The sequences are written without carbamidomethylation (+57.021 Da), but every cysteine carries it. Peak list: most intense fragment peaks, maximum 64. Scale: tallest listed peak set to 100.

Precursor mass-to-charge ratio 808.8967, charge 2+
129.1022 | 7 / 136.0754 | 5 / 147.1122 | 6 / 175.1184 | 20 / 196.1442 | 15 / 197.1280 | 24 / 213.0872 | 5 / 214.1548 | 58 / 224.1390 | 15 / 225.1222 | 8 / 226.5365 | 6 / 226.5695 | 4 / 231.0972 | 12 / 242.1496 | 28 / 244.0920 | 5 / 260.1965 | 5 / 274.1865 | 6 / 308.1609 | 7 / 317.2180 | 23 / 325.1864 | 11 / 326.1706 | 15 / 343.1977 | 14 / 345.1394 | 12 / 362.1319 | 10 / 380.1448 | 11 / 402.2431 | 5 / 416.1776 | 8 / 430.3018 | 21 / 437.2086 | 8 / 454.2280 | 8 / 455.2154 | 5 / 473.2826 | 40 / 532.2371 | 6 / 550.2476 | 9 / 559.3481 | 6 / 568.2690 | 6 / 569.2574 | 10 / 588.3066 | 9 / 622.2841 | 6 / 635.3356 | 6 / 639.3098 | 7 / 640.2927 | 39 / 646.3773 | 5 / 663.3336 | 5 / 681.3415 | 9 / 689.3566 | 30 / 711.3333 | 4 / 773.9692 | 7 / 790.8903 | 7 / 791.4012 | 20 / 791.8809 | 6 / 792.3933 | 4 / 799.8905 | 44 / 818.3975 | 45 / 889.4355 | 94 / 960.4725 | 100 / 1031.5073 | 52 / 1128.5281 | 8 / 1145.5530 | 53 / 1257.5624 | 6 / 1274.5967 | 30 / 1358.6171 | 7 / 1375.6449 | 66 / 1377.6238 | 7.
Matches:
#1 QLTENAAAETDAQVR, probability 99%
Modifications: none
Mass error: -0.8 ppm
Intensity explained: 78%
Observed mass: 1615.779 Da
Specificity: one end was not made by the enzyme
Matched peaks:
ion	m/z
y1 +R	175.1184
y2 +V	274.1865
y3 +Q	402.2431
y4 +A	473.2826
y5 +D	588.3066
y6 +T	689.3566
y7 +E	818.3975
y8 +A	889.4355
y9 +A	960.4725
y10 +A	1031.5073
y11 +N	1145.5530
y12 +E	1274.5967
y13 +T	1375.6449
b2 +QL	242.1496
b3 +T	343.1977
y11-NH3	1128.5281
y12-NH3	1257.5624
y13-NH3	1358.6171
b2-H2O	224.1390
b2-NH3	225.1222
b3-H2O	325.1864
b3-NH3	326.1706
b4-H2O	454.2280
b4-NH3	455.2154
b5-H2O	568.2690
b5-NH3	569.2574
b6-H2O	639.3098
b6-NH3	640.2927
b7-NH3	711.3333
a2	214.1548
prec-H2O++	799.8905
int. TE-H2O	213.0872
int. TE	231.0972
int. EN	244.0920
int. TEN	345.1394
int. TENA	416.1776

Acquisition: The origin of the sample is Fervidobacterium pennivorans DSM 9078. Sample conditions: strain: DSM 9078; genome: CP003260. For digestion, trypsin was used. The instrument was Orbitrap Exploris 480.